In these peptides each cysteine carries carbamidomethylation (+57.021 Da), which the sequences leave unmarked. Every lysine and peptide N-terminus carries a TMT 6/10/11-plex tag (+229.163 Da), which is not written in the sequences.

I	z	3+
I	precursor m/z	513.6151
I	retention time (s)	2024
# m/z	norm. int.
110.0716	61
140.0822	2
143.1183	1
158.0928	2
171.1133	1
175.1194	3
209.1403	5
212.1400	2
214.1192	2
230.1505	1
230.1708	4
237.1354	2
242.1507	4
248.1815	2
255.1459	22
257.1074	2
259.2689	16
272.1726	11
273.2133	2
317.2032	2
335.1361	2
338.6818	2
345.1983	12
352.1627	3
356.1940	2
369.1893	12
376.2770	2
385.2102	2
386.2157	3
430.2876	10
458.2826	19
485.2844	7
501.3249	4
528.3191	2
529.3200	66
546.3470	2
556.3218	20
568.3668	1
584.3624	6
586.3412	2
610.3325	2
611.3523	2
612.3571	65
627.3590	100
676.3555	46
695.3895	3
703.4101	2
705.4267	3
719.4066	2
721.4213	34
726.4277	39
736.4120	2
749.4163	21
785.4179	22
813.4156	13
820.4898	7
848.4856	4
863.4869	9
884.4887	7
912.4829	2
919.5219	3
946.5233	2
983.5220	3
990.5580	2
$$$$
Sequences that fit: {"DIAM[Oxidation]HVAAVNPR": 0.99}
Mods: oxidation on M4; Molecular formula: C63[13C]4H112N19[15N]O19S; Theoretical neutral mass: 1537.8238 Da; Precursor mass error: -0.2 ppm; Matched intensity: 85%; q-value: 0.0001; Protein match: Elongation factor Ts (tsf, P80700); Order taken from the database: none
Annotation: y6 (627.36); b3 (529.32); b4-CH4SO (612.36); imm(H) (110.07); b4 (676.36); y7 (726.43); y2-NH3 (255.15); a5 (785.42); b5-CH4SO (749.42); y5 (556.32); b2 (458.28); b5 (813.42); b1 (345.20); y3-NH3 (369.19); y2 (272.17); a2 (430.29); y8 (863.49); a6 (884.49); y4 (485.28); int HV-CO (209.14); b6-CH4SO (848.49); int VAA (242.15); cleaved tag (230.17); a3 (501.32); b7 (983.52); y3 (386.22); y1 (175.12); b7-CH4SO (919.52); int AAVN (356.19); int VN (214.12); b6 (912.48); int HV (237.14); b8-CH4SO (990.56); a1 (317.20); y1-NH3 (158.09); y9-CH4SO (946.52); y6-NH3 (610.33); int VA (171.11); int VA-CO (143.12)

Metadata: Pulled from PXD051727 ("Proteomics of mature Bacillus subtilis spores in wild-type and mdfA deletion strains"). Material from Bacillus subtilis PY79 was analysed. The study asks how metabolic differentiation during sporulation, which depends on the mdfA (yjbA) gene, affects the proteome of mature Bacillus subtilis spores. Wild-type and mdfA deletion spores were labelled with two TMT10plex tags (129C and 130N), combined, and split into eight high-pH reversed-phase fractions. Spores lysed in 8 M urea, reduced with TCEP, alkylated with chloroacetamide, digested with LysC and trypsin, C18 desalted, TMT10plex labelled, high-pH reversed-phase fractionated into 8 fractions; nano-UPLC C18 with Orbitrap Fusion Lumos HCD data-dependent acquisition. Sample details: strain: PY79; material: mature spores; extract: high pH reversed-phase peptide fraction; fraction: 4. The digesting enzyme was trypsin.